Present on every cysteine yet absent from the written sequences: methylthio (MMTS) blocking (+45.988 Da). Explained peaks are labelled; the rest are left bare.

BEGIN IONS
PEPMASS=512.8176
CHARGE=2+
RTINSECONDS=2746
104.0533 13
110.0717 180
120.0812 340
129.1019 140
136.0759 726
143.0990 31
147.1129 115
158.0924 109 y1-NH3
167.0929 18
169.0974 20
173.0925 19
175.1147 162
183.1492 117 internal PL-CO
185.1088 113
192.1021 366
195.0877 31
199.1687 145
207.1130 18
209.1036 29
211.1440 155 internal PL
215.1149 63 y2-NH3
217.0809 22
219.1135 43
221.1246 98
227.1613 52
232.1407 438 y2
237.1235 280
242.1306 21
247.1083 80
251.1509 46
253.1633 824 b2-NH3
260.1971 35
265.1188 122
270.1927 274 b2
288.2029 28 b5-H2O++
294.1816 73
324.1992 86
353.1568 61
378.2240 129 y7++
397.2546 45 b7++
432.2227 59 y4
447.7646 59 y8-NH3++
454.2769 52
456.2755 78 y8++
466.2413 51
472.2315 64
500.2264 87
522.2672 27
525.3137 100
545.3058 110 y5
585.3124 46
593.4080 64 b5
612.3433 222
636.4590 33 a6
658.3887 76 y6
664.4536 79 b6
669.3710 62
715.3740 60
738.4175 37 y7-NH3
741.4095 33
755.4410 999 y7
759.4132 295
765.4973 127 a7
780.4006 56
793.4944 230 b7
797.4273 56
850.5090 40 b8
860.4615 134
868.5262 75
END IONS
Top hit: LRPLLAEGR
Assignment confidence: 0.99
Molecular formula: C45H81N15O12 | Calculated monoisotopic mass: 1023.6189 Da | Precursor error: +1.7 ppm | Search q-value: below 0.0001 | From protein: Proteasome activator complex subunit 1 (PSME1, A0A8V0XHF1) | Position in protein: 131-139 | Organism: Gallus gallus | Neutral mass: 1023.621 Da | Order not fixed by the main ion series: none

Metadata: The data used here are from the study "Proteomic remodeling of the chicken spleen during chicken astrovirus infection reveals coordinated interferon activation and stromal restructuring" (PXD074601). Sample from Gallus gallus. Sample conditions: strain: specific-pathogen-free White Leghorn; material: spleen; time: 4 days post-infection. Cleavage enzyme: trypsin. MS instrument: Q Exactive.